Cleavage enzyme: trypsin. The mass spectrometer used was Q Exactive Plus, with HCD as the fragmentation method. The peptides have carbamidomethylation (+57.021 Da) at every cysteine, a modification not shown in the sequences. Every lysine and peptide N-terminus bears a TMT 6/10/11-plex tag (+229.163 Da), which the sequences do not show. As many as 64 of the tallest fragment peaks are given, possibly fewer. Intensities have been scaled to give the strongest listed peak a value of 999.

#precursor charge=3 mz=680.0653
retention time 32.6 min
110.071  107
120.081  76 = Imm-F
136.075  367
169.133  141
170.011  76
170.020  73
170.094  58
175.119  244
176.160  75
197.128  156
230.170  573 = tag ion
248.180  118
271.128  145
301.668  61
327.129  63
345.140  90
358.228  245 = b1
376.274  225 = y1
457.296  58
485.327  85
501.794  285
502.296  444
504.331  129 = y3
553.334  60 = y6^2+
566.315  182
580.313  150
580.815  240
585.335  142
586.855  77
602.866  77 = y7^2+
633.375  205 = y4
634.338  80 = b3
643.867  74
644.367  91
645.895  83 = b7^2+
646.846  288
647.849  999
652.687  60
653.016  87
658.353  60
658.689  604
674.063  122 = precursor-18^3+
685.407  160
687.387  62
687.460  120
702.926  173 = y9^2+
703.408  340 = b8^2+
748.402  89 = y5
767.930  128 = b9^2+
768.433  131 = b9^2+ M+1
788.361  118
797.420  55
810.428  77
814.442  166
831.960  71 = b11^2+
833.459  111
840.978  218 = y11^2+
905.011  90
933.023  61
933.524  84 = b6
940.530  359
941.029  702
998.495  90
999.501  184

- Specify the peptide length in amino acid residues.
  Its length is 12 residues.

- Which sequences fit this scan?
  1. QFESIVKDEGAK (confidence 0.99)

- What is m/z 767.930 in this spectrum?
  That peak, m/z 767.930, is b9^2+: the first 9 residues (QFESIVKDE), charge 2+.

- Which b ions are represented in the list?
  b1, b3, b6, b7, b8, b9 and b11.